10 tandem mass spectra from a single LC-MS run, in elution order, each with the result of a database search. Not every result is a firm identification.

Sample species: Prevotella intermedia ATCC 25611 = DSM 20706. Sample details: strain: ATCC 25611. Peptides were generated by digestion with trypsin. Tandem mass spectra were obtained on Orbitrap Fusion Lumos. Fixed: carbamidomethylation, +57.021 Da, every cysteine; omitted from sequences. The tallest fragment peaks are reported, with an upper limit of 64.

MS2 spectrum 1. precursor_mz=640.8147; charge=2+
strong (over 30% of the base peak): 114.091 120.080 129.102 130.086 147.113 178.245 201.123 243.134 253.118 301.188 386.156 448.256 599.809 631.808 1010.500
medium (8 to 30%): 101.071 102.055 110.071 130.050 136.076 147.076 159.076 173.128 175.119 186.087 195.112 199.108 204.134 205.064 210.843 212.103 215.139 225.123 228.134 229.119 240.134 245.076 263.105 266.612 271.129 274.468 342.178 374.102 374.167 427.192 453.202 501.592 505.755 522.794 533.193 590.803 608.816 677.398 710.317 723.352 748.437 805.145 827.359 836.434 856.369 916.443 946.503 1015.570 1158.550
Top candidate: [Acetyl]-VEDM[Oxidation]ATKFPGK
Assignment confidence: strong, 90%
Modifications: acetylation on the N-terminus and oxidation on M4 | Calculated monoisotopic mass: 1279.6118 Da | Cleavages seen: 8 of 10 | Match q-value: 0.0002 | Observed mass: 1279.615 Da
Annotated peaks:
ion	m/z
y1 +K	147.113
y2 +G	204.134
y3 +P	301.188
y4 +F	448.256
y6 +TK	677.398
y7 +A	748.437
y9 +DM[Oxidation]	1010.500
y9^2+	505.755
b2 +[Acetyl]-VE	271.129
b3 +D	386.156
b4 +M[Oxidation]	533.193
y1-H2O	129.102
y1-NH3	130.086
y9-CH4SO	946.503
b2-H2O	253.118
b8-CH4SO	916.443
a1	114.091
a2	243.134
p-CH4SO^2+	608.816
p-H2O^2+	631.808
int ED	245.076
imm(E)	102.055
imm(F)	120.080

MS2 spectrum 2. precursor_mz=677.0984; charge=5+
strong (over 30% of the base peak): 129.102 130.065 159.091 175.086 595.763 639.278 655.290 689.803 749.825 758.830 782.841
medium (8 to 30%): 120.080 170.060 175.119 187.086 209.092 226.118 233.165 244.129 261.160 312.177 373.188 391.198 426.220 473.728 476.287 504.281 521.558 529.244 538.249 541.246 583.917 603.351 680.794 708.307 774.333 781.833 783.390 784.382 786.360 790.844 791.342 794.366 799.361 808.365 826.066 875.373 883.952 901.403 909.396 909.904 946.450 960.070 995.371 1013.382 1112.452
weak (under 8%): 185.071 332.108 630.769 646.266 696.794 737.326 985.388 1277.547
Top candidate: DKFIVDDENSHDTVW[Oxidation]WTSDEYKNDNHR
Assignment confidence: weak, 45%
Other candidates: DKFIVDDENSHDTVWW[Oxidation]TSDEYKNDNHR - very weak, 30%
Observed mass: 3380.456 Da
Annotated peaks under the best match:
ion	m/z
y1 +R	175.119
y2 +H	312.177
y3 +N	426.220
y4 +D	541.246
y5 +N	655.290
y6 +K	783.390
y7 +Y	946.450
y7^2+	473.728
y8^2+ +E	538.249
y9^2+ +D	595.763
y10 +S	1277.547
y10^2+	639.278
y11^2+ +T	689.803
y12^2+ +W	782.841
y23^3+	960.070
b2 +DK	244.129
b3 +F	391.198
b4 +I	504.281
b5 +V	603.351
b12^2+	708.307
b13^2+ +T	758.830
b14^2+ +V	808.365
b15^2+ +W[Oxidation]	909.396
y8-H2O^2+	529.244
y10-NH3^2+	630.769
y11-H2O^2+	680.794
y12-NH3^2+	774.333
y13-NH3^2+	875.373
b2-H2O	226.118
b3-H2O	373.188
b13-H2O^2+	749.825
b14-H2O^2+	799.361
a4	476.287
int FI-CO	233.165
int FI	261.160
int SDE	332.108
imm(F)	120.080
imm(W)	159.091
b15^2+ isotope	909.904

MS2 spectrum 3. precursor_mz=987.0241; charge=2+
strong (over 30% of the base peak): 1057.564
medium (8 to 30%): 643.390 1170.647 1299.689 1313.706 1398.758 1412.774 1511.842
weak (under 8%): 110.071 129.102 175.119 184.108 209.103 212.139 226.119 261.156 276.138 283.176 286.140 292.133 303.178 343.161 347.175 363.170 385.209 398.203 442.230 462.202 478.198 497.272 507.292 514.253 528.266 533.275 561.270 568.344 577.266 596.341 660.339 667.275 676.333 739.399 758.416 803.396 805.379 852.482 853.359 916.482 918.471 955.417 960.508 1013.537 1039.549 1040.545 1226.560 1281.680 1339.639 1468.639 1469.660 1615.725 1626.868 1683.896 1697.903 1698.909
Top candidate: M[Oxidation]KADVVE[Methyl]IPTTDVQLGAR
Assignment confidence: strong, 90%
Modifications: oxidation on M1 and methylation on E7 | Calculated monoisotopic mass: 1972.0299 Da | Cleavages seen: 12 of 17 | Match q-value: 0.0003 | Observed mass: 1972.034 Da
Annotated peaks:
ion	m/z
y1 +R	175.119
y3 +GA	303.178
y6 +VQL	643.390
y7 +D	758.416
y9 +TT	960.508
y10 +P	1057.564
y11 +I	1170.647
y12 +E[Methyl]	1313.706
y13 +V	1412.774
y14 +V	1511.842
y15 +D	1626.868
y16 +A	1697.903
b2 +M[Oxidation]K	276.138
b3 +A	347.175
b4 +D	462.202
b5 +V	561.270
b6 +V	660.339
b7 +E[Methyl]	803.396
b8 +I	916.482
b9 +P	1013.537
y10-H2O	1039.549
y10-NH3	1040.545
b2-CH4SO	212.139
b3-CH4SO	283.176
b4-CH4SO	398.203
b5-CH4SO	497.272
b6-CH4SO	596.341
b7-CH4SO	739.399
b8-CH4SO	852.482
a5	533.275
int ADV	286.140
int DVQ	343.161
int ADVV	385.209
int PTTDV	514.253
y16 isotope	1698.909

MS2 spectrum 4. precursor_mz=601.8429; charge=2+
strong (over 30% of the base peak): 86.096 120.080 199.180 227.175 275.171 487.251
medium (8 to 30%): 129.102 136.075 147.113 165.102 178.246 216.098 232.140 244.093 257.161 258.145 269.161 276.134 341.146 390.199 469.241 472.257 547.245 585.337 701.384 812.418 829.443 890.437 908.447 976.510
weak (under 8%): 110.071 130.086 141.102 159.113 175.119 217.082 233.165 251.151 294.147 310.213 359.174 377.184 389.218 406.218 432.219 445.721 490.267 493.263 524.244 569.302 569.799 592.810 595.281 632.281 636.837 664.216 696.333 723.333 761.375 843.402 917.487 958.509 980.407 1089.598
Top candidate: ILFQTIPN[Deamidated]QK
Assignment confidence: very strong, 99%
Modifications: deamidation on N8 | Calculated monoisotopic mass: 1201.6707 Da | Cleavages seen: 8 of 9 | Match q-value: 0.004 | Observed mass: 1201.671 Da
Annotated peaks:
ion	m/z
y1 +K	147.113
y2 +Q	275.171
y3 +N[Deamidated]	390.199
y4 +P	487.251
y6 +TI	701.384
y7 +Q	829.443
y8 +F	976.510
y9 +L	1089.598
b2 +IL	227.175
y1-H2O	129.102
y1-NH3	130.086
y2-H2O	257.161
y2-NH3	258.145
y4-H2O	469.241
y7-NH3	812.418
y7-H2O^2+	406.218
b5-H2O	585.337
a2	199.180
int N[Deamidated]Q-CO	216.098
int N[Deamidated]Q	244.093
int FQ	276.134
int PN[Deamidated]Q	341.146
int FQT-H2O	359.174
int FQT	377.184
int LFQ	389.218
int LFQT	490.267
imm(L/I)	86.096
imm(F)	120.080

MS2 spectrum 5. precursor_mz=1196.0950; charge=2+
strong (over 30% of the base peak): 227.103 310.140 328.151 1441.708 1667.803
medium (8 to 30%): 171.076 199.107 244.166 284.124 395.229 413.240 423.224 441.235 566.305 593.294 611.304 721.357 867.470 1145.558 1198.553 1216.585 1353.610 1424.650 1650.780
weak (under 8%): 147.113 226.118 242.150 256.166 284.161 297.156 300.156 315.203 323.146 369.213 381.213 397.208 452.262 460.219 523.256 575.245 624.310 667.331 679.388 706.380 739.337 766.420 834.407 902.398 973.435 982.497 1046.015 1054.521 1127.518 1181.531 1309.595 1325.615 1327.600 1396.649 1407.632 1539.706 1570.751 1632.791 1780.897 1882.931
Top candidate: [Acetyl]-AGIPETLPEPQAYDTSINHAPK
Assignment confidence: moderate, 65%
Observed mass: 2390.175 Da
Annotated peaks:
ion	m/z
y1 +K	147.113
y2 +P	244.166
y3 +A	315.203
y4 +H	452.262
y5 +N	566.305
y6 +I	679.388
y7 +S	766.420
y8 +T	867.470
y9 +D	982.497
y10 +Y	1145.558
y11 +A	1216.585
y13 +PQ	1441.708
y13^2+	721.357
y14 +E	1570.751
y15 +P	1667.803
y15^2+	834.407
y16 +L	1780.897
y19^2+ +PET	1054.521
b2 +[Acetyl]-AG	171.076
b3 +I	284.161
b4 +P	381.213
b6 +ET	611.304
y15-NH3	1650.780
y19-NH3^2+	1046.015
b6-H2O	593.294
b7-H2O	706.380
a3	256.166
int PE-CO	199.107
int PQ	226.118
int PE	227.103
int PQA	297.156
int PET-H2O	310.140
int NHA	323.146
int PET	328.151
int GIPE	397.208
int IPET	441.235
int PQAY	460.219
int PQAYD	575.245
int PETLPE	667.331

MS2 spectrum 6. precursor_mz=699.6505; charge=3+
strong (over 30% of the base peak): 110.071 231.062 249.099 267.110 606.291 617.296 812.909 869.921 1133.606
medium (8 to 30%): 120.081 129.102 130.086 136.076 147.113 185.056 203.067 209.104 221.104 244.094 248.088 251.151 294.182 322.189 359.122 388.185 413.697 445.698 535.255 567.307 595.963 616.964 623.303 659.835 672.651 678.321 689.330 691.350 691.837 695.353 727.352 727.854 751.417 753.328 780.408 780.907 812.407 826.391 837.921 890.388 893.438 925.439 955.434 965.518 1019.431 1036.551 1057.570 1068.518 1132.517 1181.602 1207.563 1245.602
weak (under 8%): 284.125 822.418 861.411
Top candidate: DDQDGLAHLLEHM[Oxidation]AFN[Ammonia-loss]GSK
Assignment confidence: moderate, 70%
Observed mass: 2095.930 Da
Annotated peaks:
ion	m/z
y1 +K	147.113
y4 +N[Ammonia-loss]GS	388.185
y5 +F	535.255
y6 +A	606.291
y7 +M[Oxidation]	753.328
y8 +H	890.388
y8^2+	445.698
y9 +E	1019.431
y10 +L	1132.517
y11 +L	1245.602
y11^2+	623.303
y12^2+ +H	691.837
y13^2+ +A	727.352
y15^2+ +GL	812.407
y16^2+ +D	869.921
b2 +DD	231.062
b3 +Q	359.122
b11	1207.563
y1-H2O	129.102
y1-NH3	130.086
y7-CH4SO	689.330
y8-CH4SO	826.391
y8-CH4SO^2+	413.697
y9-CH4SO	955.434
y10-CH4SO	1068.518
y11-CH4SO	1181.602
y12-CH4SO^2+	659.835
y13-CH4SO^2+	695.353
y15-CH4SO^2+	780.408
y16-CH4SO^2+	837.921
y16-NH3^2+	861.411
y17-NH3^2+	925.439
a2	203.067
p-CH4SO^3+	678.321
int LAH	322.189
imm(H)	110.071
imm(F)	120.081
y13^2+ isotope	727.854
y15-CH4SO^2+ isotope	780.907
y15^2+ isotope	812.909

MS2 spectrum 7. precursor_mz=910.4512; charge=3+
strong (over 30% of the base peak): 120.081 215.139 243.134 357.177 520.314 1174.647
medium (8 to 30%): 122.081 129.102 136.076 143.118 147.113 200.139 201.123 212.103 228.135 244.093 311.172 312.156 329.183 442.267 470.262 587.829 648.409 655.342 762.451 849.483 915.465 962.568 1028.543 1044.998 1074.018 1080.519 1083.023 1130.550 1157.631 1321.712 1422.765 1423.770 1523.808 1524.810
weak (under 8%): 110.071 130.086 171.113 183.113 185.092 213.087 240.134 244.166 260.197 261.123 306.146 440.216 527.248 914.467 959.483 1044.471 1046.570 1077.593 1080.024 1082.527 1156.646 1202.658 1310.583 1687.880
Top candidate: LENITAGNN[Deamidated]DYTTFPDLSNKPYLK
Assignment confidence: weak, 50%
Other candidates: LENITAGN[Deamidated]NDYTTFPDLSNKPYLK - weak, 45%
Observed mass: 2728.332 Da
Annotated peaks under the best match:
ion	m/z
y1 +K	147.113
y2 +L	260.197
y4 +PY	520.314
y5 +K	648.409
y6 +N	762.451
y7 +S	849.483
y8 +L	962.568
y9 +D	1077.593
y10 +P	1174.647
y10^2+	587.829
y11 +F	1321.712
y12 +T	1422.765
y13 +T	1523.808
y19^2+	1080.024
y20^2+ +T	1130.550
b2 +LE	243.134
b3 +N	357.177
b4 +I	470.262
y1-H2O	129.102
y1-NH3	130.086
y10-H2O	1156.646
y10-NH3	1157.631
a2	215.139
a3	329.183
a4	442.267
int LS-H2O	183.113
int PD-CO	185.092
int NI-CO	200.139
int LS	201.123
int PD	213.087
int NI	228.135
int EN	244.093
int PY	261.123
int PDLSN	527.248
int PDLSNK	655.342
imm(F)	120.081
imm(Y)	136.076
y19^2+ isotope	1080.519
y12 isotope	1423.770
y13 isotope	1524.810

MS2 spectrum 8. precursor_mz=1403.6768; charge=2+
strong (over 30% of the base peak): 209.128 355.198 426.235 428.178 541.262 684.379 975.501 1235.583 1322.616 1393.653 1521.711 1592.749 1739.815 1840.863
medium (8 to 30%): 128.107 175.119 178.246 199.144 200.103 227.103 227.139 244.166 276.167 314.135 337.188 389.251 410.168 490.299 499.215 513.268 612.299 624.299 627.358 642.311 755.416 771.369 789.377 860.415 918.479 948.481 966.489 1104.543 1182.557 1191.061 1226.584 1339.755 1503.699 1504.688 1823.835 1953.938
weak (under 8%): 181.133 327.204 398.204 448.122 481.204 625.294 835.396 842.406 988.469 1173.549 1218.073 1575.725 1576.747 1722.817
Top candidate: [Acetyl]-IAQAPESNITFAQASMEGYAGHTLTR
Assignment confidence: moderate, 75%
Observed mass: 2805.339 Da
Annotated peaks:
ion	m/z
y1 +R	175.119
y2 +T	276.167
y3 +L	389.251
y4 +T	490.299
y5 +H	627.358
y6 +G	684.379
y7 +A	755.416
y8 +Y	918.479
y9 +G	975.501
y10 +E	1104.543
y11 +M	1235.583
y12 +S	1322.616
y13 +A	1393.653
y14 +Q	1521.711
y15 +A	1592.749
y16 +F	1739.815
y17 +T	1840.863
y18 +I	1953.938
y22^2+	1191.061
y23^2+ +A	1226.584
b2 +[Acetyl]-IA	227.139
b3 +Q	355.198
b4 +A	426.235
b9	966.489
y14-H2O	1503.699
y14-NH3	1504.688
y15-NH3	1575.725
y17-NH3	1823.835
y22-NH3^2+	1182.557
y23-NH3^2+	1218.073
b2-H2O	209.128
b3-H2O	337.188
b8-H2O	835.396
b9-H2O	948.481
a1	128.107
a2	199.144
a3	327.204
int AQ	200.103
int PE	227.103
int PES	314.135
int PESN	428.178
int PESNI	541.262
int PESNIT	642.311

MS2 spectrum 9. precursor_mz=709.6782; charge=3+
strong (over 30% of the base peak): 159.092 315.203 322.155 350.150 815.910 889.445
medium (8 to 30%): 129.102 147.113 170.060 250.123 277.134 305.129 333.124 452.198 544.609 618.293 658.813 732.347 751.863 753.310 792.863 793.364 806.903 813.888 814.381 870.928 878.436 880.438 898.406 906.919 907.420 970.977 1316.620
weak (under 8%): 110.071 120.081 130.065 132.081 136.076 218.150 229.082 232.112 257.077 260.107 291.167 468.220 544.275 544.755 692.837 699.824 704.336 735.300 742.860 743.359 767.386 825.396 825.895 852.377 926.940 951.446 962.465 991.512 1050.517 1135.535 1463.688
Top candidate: WYFPGNQAIVVVGDIDPAK and a calcium ion in place of two protons (+37.947 Da), position not fixed by the fragments
Assignment confidence: strong, 90%
Observed mass: 2126.013 Da
Annotated peaks:
ion	m/z
y1 +K	147.113
y2 +A	218.150
y3 +P	315.203
y7	753.310
y8 +V	852.377
y9 +V	951.446
y10 +V	1050.517
y15^2+	767.386
y16^2+ +P	815.910
y16^3+	544.275
y17^2+ +F	889.445
y18^2+ +Y	970.977
b2 +WY	350.150
y1-H2O	129.102
y7-H2O	735.300
y16-H2O^2+	806.903
y17-H2O^2+	880.438
y18-NH3^2+	962.465
a2	322.155
int PGNQA	468.220
imm(F)	120.081
imm(Y)	136.076
imm(W)	159.092
y16^3+ isotope	544.609

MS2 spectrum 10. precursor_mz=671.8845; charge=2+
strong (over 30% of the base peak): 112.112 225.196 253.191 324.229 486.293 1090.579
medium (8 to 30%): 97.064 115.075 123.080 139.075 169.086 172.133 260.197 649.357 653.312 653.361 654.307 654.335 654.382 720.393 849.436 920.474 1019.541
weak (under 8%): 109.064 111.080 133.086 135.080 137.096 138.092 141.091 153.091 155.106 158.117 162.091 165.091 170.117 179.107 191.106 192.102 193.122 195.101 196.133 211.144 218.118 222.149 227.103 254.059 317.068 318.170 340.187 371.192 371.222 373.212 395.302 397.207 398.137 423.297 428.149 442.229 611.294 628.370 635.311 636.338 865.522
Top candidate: [Delta:H(2)C(2)]-LIAVAEAYPELK
Assignment confidence: strong, 85%
Modifications: an acetaldehyde adduct on the N-terminus | Calculated monoisotopic mass: 1341.7544 Da | Cleavages seen: 8 of 11 | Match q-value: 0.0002 | Observed mass: 1341.754 Da
Annotated peaks:
ion	m/z
y2 +LK	260.197
y4 +PE	486.293
y5 +Y	649.357
y6 +A	720.393
y7 +E	849.436
y8 +A	920.474
y9 +V	1019.541
y10 +A	1090.579
b2 +[Delta:H(2)C(2)]-LI	253.191
b3 +A	324.229
b4 +V	423.297
a1	112.112
a2	225.196
a4	395.302
int PE	227.103
int PEL	340.187
int AVAE	371.192